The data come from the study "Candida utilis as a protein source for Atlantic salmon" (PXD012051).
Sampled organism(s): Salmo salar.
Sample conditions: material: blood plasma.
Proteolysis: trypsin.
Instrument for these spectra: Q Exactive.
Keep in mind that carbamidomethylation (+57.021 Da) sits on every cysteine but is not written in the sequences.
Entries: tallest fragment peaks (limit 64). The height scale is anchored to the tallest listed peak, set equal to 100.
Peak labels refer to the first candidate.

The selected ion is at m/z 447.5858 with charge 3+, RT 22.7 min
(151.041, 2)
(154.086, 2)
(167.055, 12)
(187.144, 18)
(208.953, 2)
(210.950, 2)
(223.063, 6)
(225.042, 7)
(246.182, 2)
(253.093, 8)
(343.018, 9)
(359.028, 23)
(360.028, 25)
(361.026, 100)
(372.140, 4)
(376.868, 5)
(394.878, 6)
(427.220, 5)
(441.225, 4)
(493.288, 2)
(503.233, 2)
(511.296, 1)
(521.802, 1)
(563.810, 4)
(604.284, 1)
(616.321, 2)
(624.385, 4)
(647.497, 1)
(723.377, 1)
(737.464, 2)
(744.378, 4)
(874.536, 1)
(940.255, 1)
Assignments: 187.144 [a2], 624.385 [y5], 563.810 [y9 2+], 246.182 [y2], 737.464 [y6], 493.288 [y4-H2O], 874.536 [y7], 511.296 [y4], 604.284 [b5]
Peptide matches:
- TLHDHLLQHVK (prob. 0.90)
Molecular formula: C60H97N19O16
Calculated monoisotopic mass: 1339.7361 Da
Mass error: -0.4 ppm
Share of listed intensity explained: 13%
Cleavages seen: 6 of 10
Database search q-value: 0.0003
Observed mass: 1339.736 Da